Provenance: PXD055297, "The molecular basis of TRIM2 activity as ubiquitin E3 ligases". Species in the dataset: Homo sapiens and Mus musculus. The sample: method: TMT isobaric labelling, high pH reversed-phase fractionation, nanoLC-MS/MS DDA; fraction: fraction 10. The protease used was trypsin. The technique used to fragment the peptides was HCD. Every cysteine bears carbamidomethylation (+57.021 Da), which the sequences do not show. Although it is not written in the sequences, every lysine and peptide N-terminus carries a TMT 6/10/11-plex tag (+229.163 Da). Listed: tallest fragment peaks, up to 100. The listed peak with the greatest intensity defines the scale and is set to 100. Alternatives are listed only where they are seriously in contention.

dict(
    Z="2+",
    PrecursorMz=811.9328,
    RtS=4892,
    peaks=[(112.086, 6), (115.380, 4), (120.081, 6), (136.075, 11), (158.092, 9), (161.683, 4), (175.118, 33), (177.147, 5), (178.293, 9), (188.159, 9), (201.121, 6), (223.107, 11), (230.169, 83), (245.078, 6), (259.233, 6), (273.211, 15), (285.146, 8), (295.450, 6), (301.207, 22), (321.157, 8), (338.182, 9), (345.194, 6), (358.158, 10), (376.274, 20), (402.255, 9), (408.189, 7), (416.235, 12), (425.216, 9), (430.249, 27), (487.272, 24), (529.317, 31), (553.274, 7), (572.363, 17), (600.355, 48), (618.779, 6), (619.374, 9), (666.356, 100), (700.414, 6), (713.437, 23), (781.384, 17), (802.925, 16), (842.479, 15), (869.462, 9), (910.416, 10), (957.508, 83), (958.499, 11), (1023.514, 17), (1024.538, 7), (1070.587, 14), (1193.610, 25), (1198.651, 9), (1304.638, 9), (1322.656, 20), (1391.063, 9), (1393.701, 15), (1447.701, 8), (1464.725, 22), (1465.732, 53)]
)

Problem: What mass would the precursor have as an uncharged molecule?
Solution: Evaluating 2 × (m/z − 1.00728) gives 1621.851 Da.

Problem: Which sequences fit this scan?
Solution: AEGILEDLQSYR
Match probability: 99%

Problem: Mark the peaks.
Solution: 112.086 (imm R-NH3), 136.075 (imm Y), 158.092 (y1-NH3), 175.118 (y1), 230.169 (tag ion), 245.078 (int ED), 273.211 (a1), 301.207 (b1), 321.157 (y2-NH3), 338.182 (y2), 358.158 (int LED), 402.255 (a2), 408.189 (y3-NH3), 425.216 (y3), 430.249 (b2), 487.272 (b3), 553.274 (y4), 572.363 (a4), 600.355 (b4), 666.356 (y5), 713.437 (b5), 781.384 (y6), 802.925 (precursor-H2O++), 842.479 (b6), 910.416 (y7), 957.508 (b7), 1023.514 (y8), 1070.587 (b8), 1193.610 (y10), 1198.651 (b9), 1304.638 (y11-H2O), 1322.656 (y11)

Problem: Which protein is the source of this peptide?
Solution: CYFIP-related Rac1 interactor B (CYRIB, Q9NUQ9, Homo sapiens), residues 46 to 57 (not unique: other genes encoding it, 1).